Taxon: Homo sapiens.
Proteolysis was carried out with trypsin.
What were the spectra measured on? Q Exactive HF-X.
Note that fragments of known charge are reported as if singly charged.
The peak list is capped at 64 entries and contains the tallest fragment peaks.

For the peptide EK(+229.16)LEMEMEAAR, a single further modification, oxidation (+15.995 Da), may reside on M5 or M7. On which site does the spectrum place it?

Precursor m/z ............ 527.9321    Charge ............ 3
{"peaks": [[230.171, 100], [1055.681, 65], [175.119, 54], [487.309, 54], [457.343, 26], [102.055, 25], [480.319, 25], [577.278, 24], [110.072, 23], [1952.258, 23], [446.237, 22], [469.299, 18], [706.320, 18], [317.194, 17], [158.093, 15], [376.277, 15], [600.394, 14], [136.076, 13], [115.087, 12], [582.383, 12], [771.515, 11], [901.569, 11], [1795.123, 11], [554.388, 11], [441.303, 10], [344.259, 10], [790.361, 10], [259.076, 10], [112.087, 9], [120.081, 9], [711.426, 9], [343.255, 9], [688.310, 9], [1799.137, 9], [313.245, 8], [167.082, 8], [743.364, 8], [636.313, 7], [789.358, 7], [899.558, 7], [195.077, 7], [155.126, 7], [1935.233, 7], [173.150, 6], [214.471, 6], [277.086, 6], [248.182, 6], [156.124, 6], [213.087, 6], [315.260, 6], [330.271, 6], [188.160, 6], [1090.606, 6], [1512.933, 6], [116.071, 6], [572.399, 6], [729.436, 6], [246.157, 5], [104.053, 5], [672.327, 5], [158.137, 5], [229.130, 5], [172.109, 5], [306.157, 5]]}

With the modification on M5 there is a fit to y5 at 577.278 and y6 at 706.320; with it on M7 there is not. With the modification at M5, the peptide reads EK(+229.16)LEM(+15.99)EMEAAR.

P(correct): 99%
Peak assignments:
* 102.055 = a1
* 104.053 = immonium M
* 112.087 = immonium R-NH3
* 158.093 = y1-NH3
* 175.119 = y1
* 229.130 = y2-NH3
* 230.171 = tag ion
* 246.157 = y2
* 317.194 = y3
* 446.237 = y4
* 469.299 = b2-H2O
* 487.309 = b2
* 572.399 = a3
* 577.278 = y5
* 582.383 = b3-H2O
* 600.394 = b3
* 688.310 = y6-H2O
* 706.320 = y6
* 711.426 = b4-H2O
* 729.436 = b4
* 789.358 = y7-CH4SO